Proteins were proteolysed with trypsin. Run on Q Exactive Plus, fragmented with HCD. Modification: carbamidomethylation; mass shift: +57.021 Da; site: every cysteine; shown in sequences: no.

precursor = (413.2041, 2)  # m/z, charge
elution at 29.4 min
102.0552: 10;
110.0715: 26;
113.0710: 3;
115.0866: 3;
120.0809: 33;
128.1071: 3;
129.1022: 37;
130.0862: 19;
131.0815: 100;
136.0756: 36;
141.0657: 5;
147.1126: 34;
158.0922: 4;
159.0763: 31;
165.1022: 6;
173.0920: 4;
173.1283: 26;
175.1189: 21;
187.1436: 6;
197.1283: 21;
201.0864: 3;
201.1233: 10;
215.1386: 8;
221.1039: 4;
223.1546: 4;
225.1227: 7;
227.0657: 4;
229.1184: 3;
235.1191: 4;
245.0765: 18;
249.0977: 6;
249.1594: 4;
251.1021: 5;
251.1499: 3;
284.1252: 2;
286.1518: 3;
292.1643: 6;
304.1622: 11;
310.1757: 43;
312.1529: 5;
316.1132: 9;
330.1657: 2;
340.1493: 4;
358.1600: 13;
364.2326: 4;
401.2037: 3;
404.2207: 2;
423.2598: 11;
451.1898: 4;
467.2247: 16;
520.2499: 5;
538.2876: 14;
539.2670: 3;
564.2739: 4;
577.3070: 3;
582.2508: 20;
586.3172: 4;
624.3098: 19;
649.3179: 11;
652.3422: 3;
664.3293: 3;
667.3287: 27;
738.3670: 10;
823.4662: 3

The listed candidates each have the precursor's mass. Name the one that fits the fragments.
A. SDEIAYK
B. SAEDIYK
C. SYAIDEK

The answer is B.

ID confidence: 99%
Ion assignments: y_1 at 147.1126, y_2 at 310.1757, y_3 at 423.2598, y_4 at 538.2876, y_5 at 667.3287, y_6 at 738.3670, b_2 at 159.0763, y_1-H2O at 129.1022, y_1-NH3 at 130.0862, y_2-H2O at 292.1643, y_5-H2O at 649.3179, b_2-H2O at 141.0657, a_2 at 131.0815, internal AE-CO at 173.0920, internal AE at 201.0864, internal DI-CO at 201.1233, internal ED-H2O at 227.0657, internal DI at 229.1184, internal ED at 245.0765, internal AED at 316.1132, internal EDI-H2O at 340.1493, internal EDI at 358.1600, immonium E at 102.0552, immonium Y at 136.0756